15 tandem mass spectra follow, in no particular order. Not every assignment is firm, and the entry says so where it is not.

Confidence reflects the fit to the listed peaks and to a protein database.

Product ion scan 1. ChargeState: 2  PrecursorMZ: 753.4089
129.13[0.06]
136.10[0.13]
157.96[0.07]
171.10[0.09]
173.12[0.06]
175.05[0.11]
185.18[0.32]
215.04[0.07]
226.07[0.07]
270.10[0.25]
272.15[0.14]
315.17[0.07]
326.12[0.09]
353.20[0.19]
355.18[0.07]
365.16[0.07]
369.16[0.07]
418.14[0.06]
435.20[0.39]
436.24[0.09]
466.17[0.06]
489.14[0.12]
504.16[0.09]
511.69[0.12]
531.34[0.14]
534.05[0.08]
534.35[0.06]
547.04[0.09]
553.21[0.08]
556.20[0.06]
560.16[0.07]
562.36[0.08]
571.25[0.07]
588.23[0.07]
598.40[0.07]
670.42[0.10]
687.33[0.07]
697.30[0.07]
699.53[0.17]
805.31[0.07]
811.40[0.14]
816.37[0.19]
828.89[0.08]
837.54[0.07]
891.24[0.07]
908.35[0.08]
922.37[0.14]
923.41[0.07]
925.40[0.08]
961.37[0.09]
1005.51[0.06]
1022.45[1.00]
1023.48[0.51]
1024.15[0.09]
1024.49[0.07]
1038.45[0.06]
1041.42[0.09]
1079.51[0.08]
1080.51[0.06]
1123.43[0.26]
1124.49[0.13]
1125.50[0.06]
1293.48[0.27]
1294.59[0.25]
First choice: VIGLTPNNYVPYR, 0.99
Monoisotopic mass: 1504.8038 Da
What each peak is: y1 175.05 | y3 435.20 | y4 534.35 | y5 697.30 | y6 811.40 | y7 925.40 | y8 1022.45 | y8(2+) 511.69 | y9 1123.43 | y9(2+) 562.36 | y11 1293.48 | b3 270.10 | y1-NH3 157.96 | y3-NH3 418.14 | y7-NH3 908.35 | y8-NH3 1005.51 | b4-H2O 365.16 | b5-H2O 466.17 | a2 185.18 | a4 355.18 | imm Y 136.10 | y3+i 436.24 | y8+i 1023.48 | y9+i 1124.49 | y11+i 1294.59

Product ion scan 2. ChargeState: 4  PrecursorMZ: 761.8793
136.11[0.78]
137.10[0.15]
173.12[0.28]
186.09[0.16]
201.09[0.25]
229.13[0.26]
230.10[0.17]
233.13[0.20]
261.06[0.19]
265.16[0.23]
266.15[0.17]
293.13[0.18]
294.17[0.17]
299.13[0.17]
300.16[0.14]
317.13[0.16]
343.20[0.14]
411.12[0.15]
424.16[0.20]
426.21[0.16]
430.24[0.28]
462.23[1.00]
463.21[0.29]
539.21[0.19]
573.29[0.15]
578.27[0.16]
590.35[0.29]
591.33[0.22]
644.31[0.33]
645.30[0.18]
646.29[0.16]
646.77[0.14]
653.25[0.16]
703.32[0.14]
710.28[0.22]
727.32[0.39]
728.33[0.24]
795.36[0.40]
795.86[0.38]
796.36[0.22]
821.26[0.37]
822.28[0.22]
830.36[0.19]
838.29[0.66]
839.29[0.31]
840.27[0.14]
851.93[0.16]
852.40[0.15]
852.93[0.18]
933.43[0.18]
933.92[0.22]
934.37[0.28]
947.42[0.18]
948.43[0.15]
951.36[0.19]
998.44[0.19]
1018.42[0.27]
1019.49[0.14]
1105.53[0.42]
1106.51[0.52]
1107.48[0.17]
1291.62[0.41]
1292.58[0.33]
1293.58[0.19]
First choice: M[+15.9949]LYDNGQIVEYLANLWSAGYHKPAFK, 0.99
Monoisotopic mass: 3043.4902 Da
What each peak is: y2 294.17 | y4 462.23 | y5 590.35 | y6 727.32 | y8 947.42 | y9 1018.42 | y10 1105.53 | y11 1291.62 | y14(2+) 795.36 | y15(2+) 851.93 | y16(2+) 933.92 | y17(2+) 998.44 | b2 261.06 | b3 424.16 | b4 539.21 | b5 653.25 | b6 710.28 | b7 838.29 | b8 951.36 | y5-NH3 573.29 | b8-NH3 934.37 | a2 233.13 | b14(2+) or b7-NH3 821.26 | imm Y 136.11 | y4+i 463.21 | y6+i 728.33 | b7+i 839.29 | y9+i 1019.49 | y11+i 1292.58

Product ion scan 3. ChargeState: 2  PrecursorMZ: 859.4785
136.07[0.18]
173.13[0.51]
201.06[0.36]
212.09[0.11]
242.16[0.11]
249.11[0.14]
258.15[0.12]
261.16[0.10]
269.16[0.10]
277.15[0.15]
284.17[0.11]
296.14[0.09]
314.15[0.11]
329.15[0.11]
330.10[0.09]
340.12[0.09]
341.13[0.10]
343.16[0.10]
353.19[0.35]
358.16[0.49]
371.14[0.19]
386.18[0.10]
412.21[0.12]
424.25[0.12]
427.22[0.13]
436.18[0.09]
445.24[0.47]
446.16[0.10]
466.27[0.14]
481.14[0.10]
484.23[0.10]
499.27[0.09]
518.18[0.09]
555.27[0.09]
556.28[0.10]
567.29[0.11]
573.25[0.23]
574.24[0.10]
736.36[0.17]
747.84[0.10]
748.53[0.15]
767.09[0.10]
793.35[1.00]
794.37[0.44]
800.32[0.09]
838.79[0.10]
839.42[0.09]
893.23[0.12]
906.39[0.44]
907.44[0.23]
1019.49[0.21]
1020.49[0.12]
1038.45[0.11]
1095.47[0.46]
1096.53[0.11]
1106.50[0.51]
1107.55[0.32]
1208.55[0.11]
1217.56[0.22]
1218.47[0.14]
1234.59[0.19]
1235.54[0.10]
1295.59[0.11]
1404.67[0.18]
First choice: SILGLQSLIGYQSPNK, 0.99
Monoisotopic mass: 1716.9410 Da
What each peak is: y2 261.16 | y3 358.16 | y4 445.24 | y5 573.25 | y6 736.36 | y7 793.35 | y8 906.39 | y9 1019.49 | y10 1106.50 | y11 1234.59 | y13 1404.67 | b2 201.06 | b3 314.15 | b4 371.14 | b5 484.23 | y3-H2O 340.12 | y3-NH3 341.13 | y4-H2O 427.22 | y5-H2O 555.27 | y5-NH3 556.28 | y11-NH3 1217.56 | b3-H2O 296.14 | b4-H2O 353.19 | b5-H2O 466.27 | a2 173.13 | a4 343.16 | imm Y 136.07 | y4+i 446.16 | y5+i 574.24 | y7+i 794.37 | y8+i 907.44 | y9+i 1020.49 | y10+i 1107.55 | y11-NH3+i 1218.47 | y11+i 1235.54

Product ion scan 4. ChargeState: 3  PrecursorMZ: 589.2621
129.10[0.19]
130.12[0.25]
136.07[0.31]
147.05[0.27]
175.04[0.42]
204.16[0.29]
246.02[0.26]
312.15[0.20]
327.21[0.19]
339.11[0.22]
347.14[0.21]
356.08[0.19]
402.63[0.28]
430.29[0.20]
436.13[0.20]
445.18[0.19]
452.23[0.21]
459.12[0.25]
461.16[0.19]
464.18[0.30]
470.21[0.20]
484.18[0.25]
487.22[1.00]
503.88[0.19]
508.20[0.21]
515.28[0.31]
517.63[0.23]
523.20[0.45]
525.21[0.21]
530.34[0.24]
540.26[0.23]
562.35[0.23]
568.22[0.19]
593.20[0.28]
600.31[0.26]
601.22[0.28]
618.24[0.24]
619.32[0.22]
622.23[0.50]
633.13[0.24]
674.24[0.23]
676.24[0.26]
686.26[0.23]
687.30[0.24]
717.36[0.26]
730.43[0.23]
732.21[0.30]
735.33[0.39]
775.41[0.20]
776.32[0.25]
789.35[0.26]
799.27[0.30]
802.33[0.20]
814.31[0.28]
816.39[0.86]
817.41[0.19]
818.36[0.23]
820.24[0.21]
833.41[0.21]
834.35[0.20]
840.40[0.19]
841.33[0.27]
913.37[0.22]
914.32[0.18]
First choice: RC[+57.0215]FEM[+15.9949]QVLYGM[+15.9949]GDK, 0.90
Monoisotopic mass: 1764.7633 Da
What each peak is: y1 147.05 | y5 523.20 | y6 686.26 | y7 799.27 | b3 464.18 | b4 593.20 | b7(2+) 484.18 | b9(2+) 622.23 | a3 436.13 | a1 or y1-H2O 129.10 | imm Y 136.07

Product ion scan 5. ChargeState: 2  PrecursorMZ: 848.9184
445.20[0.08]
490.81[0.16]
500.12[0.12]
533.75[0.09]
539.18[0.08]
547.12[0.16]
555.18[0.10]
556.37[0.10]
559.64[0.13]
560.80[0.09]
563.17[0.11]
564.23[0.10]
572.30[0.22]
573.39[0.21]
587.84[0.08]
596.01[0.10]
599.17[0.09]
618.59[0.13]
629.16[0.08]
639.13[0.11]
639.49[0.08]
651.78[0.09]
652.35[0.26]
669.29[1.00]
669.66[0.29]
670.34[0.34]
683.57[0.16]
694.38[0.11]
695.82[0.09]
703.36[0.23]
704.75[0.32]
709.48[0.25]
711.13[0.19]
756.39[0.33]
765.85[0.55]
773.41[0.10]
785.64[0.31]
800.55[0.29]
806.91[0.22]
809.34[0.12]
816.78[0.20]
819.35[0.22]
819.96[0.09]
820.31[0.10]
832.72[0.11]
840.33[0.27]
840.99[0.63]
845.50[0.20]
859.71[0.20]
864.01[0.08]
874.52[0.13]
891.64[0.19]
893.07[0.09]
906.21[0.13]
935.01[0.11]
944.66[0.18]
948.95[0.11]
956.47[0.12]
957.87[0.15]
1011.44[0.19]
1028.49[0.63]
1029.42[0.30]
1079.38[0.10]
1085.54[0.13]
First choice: RPEAIATSSDPYYAR, 0.60
What each peak is: y4 572.30 | y5 669.29 | b10 1028.49 | y5-NH3 652.35 | b8-NH3 809.34 | b10-NH3 1011.44 | b10+i 1029.42

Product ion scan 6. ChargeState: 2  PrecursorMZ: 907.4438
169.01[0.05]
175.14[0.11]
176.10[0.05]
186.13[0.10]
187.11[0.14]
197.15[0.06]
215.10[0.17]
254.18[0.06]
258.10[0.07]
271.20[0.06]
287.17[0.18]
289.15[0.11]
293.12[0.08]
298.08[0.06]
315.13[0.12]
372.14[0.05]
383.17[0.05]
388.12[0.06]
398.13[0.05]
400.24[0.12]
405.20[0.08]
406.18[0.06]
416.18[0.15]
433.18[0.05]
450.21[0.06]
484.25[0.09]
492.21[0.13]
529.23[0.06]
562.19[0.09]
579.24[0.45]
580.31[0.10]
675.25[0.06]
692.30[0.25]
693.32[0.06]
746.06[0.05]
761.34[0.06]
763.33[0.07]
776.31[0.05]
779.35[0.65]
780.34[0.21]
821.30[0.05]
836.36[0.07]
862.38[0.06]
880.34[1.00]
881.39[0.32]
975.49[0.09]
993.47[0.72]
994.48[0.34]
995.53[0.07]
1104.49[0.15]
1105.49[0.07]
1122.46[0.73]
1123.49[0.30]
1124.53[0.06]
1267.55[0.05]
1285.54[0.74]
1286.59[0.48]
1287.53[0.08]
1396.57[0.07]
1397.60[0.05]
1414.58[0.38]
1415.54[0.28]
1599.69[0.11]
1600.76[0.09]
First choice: LTGQEYELTSLSSTER, 0.99
Monoisotopic mass: 1812.8741 Da
What each peak is: y1 175.14 | y3 405.20 | y4 492.21 | y5 579.24 | y7 779.35 | y8 880.34 | y9 993.47 | y11 1285.54 | y12 1414.58 | y14 1599.69 | b2 215.10 | b4 400.24 | b5 529.23 | b7 821.30 | y2-NH3 287.17 | y3-NH3 388.12 | y5-NH3 562.19 | y7-H2O 761.34 | y8-H2O 862.38 | y9-H2O 975.49 | y11-H2O 1267.55 | y12-H2O 1396.57 | b2-H2O 197.15 | b3-H2O 254.18 | b4-NH3 383.17 | a2 187.11 | a4 372.14 | b6 or y6 692.30 | b10-H2O or y10-H2O 1104.49 | y10 or b10 1122.46 | y5+i 580.31 | y7+i 780.34 | y8+i 881.39 | y9+i 994.48 | y11+i 1286.59 | y12+i 1415.54 | y14+i 1600.76

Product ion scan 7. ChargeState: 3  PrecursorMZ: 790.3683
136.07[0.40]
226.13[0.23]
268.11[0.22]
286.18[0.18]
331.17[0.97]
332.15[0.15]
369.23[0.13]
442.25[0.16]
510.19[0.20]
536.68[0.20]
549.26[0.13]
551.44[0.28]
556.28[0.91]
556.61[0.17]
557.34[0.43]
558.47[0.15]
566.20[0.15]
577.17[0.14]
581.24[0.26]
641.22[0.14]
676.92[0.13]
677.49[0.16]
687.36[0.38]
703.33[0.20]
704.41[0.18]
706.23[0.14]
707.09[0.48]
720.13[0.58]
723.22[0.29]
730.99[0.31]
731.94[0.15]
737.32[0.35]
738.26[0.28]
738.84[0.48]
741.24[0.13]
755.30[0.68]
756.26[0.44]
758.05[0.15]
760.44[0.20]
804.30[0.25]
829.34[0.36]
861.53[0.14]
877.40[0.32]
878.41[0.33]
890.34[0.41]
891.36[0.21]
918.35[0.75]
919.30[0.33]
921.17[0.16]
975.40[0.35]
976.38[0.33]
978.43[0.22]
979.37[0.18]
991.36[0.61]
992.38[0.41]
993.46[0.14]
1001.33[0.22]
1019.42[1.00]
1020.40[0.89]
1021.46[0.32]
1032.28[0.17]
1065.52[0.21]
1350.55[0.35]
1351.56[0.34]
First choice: RSSYSSSYTPSTSTSSFPQPSK, 0.99
Monoisotopic mass: 2368.0819 Da
What each peak is: y5 556.28 | y6 703.33 | y8 877.40 | y9 978.43 | y10 1065.52 | y13 1350.55 | b5 581.24 | b7 755.30 | b8 918.35 | b9 1019.42 | b9(2+) 510.19 | y4-NH3 442.25 | b2-H2O 226.13 | b7-H2O 737.32 | b9-H2O 1001.33 | b13-H2O(2+) 687.36 | y3 or b3 331.17 | imm Y 136.07 | b8+i 919.30 | y13+i 1351.56

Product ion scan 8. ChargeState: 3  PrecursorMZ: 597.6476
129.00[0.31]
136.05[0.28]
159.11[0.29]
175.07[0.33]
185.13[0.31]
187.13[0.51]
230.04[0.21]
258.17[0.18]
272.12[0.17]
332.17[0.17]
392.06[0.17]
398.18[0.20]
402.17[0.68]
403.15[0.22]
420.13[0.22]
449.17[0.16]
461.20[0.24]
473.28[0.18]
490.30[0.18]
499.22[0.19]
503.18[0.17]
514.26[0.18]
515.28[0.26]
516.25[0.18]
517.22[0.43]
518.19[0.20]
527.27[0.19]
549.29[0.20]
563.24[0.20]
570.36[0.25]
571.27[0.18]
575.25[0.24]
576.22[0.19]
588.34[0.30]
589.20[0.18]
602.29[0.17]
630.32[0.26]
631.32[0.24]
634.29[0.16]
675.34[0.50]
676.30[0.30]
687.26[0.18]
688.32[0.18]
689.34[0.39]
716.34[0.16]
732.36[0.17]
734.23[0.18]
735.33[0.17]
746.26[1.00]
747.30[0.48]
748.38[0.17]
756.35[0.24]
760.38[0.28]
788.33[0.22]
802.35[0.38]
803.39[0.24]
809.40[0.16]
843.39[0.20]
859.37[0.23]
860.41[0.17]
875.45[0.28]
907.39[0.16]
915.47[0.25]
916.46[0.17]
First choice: VSTGAVLLTM[+15.9949]DGDLVQR, 0.99
Monoisotopic mass: 1789.9244 Da
What each peak is: y1 175.07 | y3 402.17 | y5 630.32 | y6 687.26 | y7 802.35 | y12(2+) 688.32 | b2 187.13 | b16(2+) 809.40 | b5-H2O 398.18 | a2 159.11 | y4(2+) or b6(2+) 258.17 | y4 or b6 515.28 | y3+i 403.15 | y7+i 803.39

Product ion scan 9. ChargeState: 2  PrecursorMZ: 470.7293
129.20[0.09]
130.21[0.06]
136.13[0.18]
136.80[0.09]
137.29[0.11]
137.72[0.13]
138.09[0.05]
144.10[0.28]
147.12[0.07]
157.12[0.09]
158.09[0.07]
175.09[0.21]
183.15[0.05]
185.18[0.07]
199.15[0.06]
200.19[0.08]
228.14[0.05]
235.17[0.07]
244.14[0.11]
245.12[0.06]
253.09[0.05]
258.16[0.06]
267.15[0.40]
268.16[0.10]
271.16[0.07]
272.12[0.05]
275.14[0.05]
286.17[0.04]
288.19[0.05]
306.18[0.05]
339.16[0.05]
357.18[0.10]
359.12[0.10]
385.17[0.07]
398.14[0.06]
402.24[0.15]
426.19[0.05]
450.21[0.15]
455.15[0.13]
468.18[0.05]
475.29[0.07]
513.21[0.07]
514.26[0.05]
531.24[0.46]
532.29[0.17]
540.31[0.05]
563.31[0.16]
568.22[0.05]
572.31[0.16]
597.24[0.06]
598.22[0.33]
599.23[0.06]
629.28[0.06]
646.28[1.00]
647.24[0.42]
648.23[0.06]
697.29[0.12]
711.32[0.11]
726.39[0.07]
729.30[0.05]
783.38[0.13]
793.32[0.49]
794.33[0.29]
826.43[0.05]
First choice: FFDENLR, 0.99
Monoisotopic mass: 939.4450 Da
What each peak is: y1 175.09 | y2 288.19 | y3 402.24 | y4 531.24 | y5 646.28 | y6 793.32 | y1-H2O 157.12 | y2-NH3 271.16 | y3-NH3 385.17 | y4-H2O 513.21 | y5-NH3 629.28 | a2 267.15 | y4+i 532.29 | y5+i 647.24 | y6+i 794.33

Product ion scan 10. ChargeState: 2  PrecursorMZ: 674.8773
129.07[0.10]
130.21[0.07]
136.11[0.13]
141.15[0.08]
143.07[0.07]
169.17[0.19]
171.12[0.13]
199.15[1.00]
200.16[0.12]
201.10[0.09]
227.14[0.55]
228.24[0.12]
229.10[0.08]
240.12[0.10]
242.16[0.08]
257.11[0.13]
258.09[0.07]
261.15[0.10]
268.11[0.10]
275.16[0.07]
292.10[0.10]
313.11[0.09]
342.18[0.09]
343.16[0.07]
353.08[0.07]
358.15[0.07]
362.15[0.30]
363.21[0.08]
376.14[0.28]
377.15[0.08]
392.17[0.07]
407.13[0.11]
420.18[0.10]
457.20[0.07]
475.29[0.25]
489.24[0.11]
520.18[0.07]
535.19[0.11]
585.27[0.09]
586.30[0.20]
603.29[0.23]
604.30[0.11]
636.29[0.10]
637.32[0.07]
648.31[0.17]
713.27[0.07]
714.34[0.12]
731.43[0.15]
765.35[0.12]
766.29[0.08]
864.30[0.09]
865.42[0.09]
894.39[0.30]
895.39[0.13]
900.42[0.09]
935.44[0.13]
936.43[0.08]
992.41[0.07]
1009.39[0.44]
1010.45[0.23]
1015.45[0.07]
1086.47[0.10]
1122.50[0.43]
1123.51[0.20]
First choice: LLLDYQQLSQK, 0.99
Monoisotopic mass: 1347.7398 Da
What each peak is: y2 275.16 | y3 362.15 | y4 475.29 | y5 603.29 | y6 731.43 | y7 894.39 | y8 1009.39 | y9 1122.50 | b2 227.14 | y1-H2O 129.07 | y2-H2O 257.11 | y4-H2O 457.20 | y5-H2O 585.27 | y5-NH3 586.30 | y6-H2O 713.27 | y6-NH3 714.34 | y8-NH3 992.41 | a2 199.15 | imm Y 136.11 | y3+i 363.21 | y5+i 604.30 | y7+i 895.39 | y8+i 1010.45 | y9+i 1123.51

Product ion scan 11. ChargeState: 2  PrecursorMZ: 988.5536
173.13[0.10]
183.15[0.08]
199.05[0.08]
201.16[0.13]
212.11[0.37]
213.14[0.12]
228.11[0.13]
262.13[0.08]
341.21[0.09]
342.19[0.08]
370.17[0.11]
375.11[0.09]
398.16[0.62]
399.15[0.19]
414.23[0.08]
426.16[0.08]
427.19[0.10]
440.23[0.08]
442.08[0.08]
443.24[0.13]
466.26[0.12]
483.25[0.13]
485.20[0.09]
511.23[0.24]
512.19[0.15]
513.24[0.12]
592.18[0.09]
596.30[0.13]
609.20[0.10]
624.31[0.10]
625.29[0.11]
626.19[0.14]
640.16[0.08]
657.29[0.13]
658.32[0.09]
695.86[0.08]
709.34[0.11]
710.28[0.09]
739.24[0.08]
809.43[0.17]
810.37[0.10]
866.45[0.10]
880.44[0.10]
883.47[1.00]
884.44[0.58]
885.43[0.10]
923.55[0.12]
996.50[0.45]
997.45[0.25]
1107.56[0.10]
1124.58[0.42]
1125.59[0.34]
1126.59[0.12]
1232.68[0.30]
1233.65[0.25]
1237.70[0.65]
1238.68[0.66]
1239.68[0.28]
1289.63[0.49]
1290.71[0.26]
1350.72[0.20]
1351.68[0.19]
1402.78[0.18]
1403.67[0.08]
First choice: DIPNWILQLPEQQLIR, 0.90
Monoisotopic mass: 1975.0891 Da
What each peak is: y5 657.29 | y7 883.47 | y8 996.50 | y9 1124.58 | y10 1237.70 | y11 1350.72 | b4 440.23 | b5 626.19 | b6 739.24 | y4-H2O 511.23 | y7-NH3 866.45 | y9-NH3 1107.56 | b5-NH3 609.20 | a2 201.16 | y7+i 884.44 | y8+i 997.45 | y9+i 1125.59 | y11+i 1351.68

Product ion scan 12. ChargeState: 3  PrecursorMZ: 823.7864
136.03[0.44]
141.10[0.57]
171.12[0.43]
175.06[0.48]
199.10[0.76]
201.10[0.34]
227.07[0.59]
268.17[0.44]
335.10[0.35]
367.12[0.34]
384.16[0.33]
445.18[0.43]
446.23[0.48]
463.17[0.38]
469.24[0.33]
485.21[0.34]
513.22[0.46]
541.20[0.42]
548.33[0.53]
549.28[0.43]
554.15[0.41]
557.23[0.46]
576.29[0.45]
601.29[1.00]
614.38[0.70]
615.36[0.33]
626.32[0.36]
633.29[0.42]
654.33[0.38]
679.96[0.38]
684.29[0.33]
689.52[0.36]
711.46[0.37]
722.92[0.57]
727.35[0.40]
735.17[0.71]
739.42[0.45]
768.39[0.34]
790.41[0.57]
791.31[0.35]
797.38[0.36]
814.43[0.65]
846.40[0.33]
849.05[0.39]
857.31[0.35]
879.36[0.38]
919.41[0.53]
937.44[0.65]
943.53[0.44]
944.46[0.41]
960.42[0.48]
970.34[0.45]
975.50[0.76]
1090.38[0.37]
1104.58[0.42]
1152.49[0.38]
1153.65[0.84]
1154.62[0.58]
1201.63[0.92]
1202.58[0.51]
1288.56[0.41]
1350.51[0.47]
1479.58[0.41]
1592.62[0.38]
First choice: LPLSENLTSLLSPEGQTLLQTSK, 0.90
Monoisotopic mass: 2468.3374 Da
What each peak is: y3 335.10 | y4 463.17 | y5 576.29 | y6 689.52 | y7 790.41 | y9 975.50 | y10 1104.58 | y11 1201.63 | y11(2+) 601.29 | y12 1288.56 | b6 654.33 | y7+i 791.31 | y11+i 1202.58

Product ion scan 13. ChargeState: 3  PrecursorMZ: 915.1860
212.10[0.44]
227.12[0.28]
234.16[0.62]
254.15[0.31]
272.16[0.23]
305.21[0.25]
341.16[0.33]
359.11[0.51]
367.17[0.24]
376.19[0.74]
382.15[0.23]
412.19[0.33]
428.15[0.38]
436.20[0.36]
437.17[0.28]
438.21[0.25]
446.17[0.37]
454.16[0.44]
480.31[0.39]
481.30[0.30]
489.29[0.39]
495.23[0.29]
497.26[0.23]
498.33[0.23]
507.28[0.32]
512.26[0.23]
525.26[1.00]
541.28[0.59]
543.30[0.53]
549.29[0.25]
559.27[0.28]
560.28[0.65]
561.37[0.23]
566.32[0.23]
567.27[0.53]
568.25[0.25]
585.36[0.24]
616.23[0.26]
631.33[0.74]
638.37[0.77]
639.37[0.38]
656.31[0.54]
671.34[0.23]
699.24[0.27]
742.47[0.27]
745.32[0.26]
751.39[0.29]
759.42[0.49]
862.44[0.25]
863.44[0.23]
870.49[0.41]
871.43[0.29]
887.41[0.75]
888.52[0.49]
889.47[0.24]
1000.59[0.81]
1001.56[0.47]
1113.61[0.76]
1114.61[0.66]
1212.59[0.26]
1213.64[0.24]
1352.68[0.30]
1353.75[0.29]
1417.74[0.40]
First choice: ASIGTLIIPNFSIGM[+15.9949]VLLQQAAIAASK, 0.99
Monoisotopic mass: 2742.5354 Da
What each peak is: y2 234.16 | y3 305.21 | y4 376.19 | y5 489.29 | y6 560.28 | y7 631.33 | y8 759.42 | y9 887.41 | y10 1000.59 | y11 1113.61 | y12 1212.59 | b3 272.16 | b6 543.30 | b7 656.31 | y8-NH3 742.47 | y13-H2O(2+) 671.34 | b3-H2O 254.15 | b5-H2O 412.19 | b6-H2O 525.26 | b7-H2O 638.37 | b8-H2O 751.39 | y6+i 561.37 | b7-H2O+i 639.37 | y9+i 888.52 | y10+i 1001.56 | y11+i 1114.61 | y12+i 1213.64

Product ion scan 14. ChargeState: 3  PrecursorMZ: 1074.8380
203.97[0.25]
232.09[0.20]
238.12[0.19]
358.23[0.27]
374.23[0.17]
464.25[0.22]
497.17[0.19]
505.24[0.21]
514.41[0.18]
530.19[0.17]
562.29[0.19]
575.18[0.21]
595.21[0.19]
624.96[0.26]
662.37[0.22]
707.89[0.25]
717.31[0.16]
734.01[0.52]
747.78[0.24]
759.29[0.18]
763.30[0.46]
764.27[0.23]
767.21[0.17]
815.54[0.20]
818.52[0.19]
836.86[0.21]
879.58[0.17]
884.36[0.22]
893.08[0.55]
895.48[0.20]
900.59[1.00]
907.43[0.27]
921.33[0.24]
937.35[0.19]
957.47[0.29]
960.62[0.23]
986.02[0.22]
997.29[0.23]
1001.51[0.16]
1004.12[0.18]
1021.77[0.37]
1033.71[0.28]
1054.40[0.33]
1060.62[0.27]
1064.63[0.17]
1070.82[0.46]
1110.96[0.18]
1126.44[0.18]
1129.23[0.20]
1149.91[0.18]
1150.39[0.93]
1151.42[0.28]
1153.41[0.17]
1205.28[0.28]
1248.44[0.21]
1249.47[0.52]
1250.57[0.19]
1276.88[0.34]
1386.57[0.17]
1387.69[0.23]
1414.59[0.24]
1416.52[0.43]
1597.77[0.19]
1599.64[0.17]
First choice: AC[+57.0215]GLAGIRPGTAC[+57.0215]EPLM[+15.9949]TTVGSQDTTGPMTR, 0.90
Monoisotopic mass: 3221.4937 Da
What each peak is: y6 662.37 | y7 763.30 | y11 1150.39 | y12 1249.47 | b2 232.09 | b6 530.19 | b11 1054.40 | b14 1414.59 | b14(2+) 707.89 | b18(2+) 937.35 | y21-H2O(2+) 1126.44 | a14 1386.57 | a2 or y3(2+) 203.97 | b15-NH3(2+) or b15-H2O(2+) 747.78 | y7+i 764.27 | y11+i 1151.42 | y12+i 1250.57

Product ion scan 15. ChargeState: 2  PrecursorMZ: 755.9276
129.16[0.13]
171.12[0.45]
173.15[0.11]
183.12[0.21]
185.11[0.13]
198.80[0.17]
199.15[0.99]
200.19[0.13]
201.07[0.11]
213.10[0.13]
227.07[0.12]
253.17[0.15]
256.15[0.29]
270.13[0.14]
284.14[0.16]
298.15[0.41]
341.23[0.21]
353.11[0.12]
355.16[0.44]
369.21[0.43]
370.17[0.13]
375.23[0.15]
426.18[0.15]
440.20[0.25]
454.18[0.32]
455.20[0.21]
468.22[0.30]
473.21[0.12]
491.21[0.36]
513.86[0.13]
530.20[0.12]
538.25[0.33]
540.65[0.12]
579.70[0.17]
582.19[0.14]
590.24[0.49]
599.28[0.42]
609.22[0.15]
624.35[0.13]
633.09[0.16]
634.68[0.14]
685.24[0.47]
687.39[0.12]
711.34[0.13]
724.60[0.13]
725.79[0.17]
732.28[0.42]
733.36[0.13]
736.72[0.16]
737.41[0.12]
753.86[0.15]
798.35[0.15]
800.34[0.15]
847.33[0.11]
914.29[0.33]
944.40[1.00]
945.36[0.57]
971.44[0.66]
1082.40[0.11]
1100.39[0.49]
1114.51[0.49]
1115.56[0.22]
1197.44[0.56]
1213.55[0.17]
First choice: VVVVGLPDAAVQESK, 0.99
Monoisotopic mass: 1509.8403 Da
What each peak is: y4 491.21 | y5 590.24 | y7 732.28 | y8 847.33 | y9 944.40 | y11 1114.51 | y12 1213.55 | b2 199.15 | b3 298.15 | b5 454.18 | a2 171.12 | a3 270.13 | a4 369.21 | a5 426.18 | y4-H2O or y9(2+) 473.21 | y7+i 733.36 | y9+i 945.36 | y11+i 1115.56

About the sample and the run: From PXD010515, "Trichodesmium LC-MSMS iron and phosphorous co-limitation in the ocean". Organism of origin: Trichodesmium erythraeum IMS101. Sample conditions: strain: IMS101. Digestion was done with trypsin. Instrument | Orbitrap Fusion. Fragments were measured at unit resolution, so match them within 0.5 m/z.